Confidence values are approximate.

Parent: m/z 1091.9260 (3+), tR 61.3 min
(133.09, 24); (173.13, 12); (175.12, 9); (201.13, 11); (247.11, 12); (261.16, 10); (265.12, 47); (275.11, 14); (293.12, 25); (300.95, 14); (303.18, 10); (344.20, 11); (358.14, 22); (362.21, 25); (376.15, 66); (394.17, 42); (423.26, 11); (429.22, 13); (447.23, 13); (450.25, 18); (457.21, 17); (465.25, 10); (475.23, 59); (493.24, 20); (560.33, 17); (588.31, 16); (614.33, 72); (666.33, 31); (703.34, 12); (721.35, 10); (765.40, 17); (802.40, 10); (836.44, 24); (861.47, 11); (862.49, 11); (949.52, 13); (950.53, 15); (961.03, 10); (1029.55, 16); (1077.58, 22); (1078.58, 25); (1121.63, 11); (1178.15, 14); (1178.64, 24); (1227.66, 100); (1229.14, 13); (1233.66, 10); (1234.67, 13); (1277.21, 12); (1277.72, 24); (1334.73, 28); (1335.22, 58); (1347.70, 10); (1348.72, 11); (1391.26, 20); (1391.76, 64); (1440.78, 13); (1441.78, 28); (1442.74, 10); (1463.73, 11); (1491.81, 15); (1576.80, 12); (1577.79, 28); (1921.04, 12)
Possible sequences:
#1 EYTVLDVVNALHPTPALGGVPQEEALHYIK | good
Elemental formula: C150H233N37O45
Share of listed intensity explained: 52%
Cleavages seen: 11 of 29
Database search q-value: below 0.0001
From protein: isochorismate synthase (KII88_06265, A0AB35G0D2)
Location: 288-317
Neutral mass: 3272.756 Da
Stretches of unproven order: E1-Y2, N9-T14, P15-L17, G18-V20, P21-L26, Y28-K30
Fragment assignments: internal-TV-CO at 173.13; internal-TV at 201.13; a2 at 265.12; b2-H2O at 275.11; b2 at 293.12; b3-H2O at 376.15; b3 at 394.17; y3 at 423.26; b4-H2O at 475.23; y4 at 560.33; b5-H2O at 588.31; y10^2 at 614.33; b6-H2O at 703.34; b6 at 721.35; b7-H2O at 802.40; y16^2 at 861.47; y22^2 at 1178.15; y10 at 1227.66; y24^2 at 1277.21; y24^2+i at 1277.72; y25^2 at 1334.73; b26-H2O^2 at 1348.72; y26^2 at 1391.26; y26^2+i at 1391.76; y13 at 1440.78
Apparently also in the isolation window: LFTM[+15.9949]VNDNGVQLAVTDFGAR, charge 2, m/z 1092.56; its peaks: y1 at 175.12; b2 at 261.16; y3 at 303.18; b3 at 362.21; y4 at 450.25; y6 at 666.33; y7 at 765.40; y8 at 836.44; y9 at 949.52; y10 at 1077.58; y15 at 1576.80

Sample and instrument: Sample conditions: material: bacterial cells; medium: meat simulation medium; time: exponential growth phase. Digest: trypsin. Run on Q Exactive HF-X, fragmented with HCD.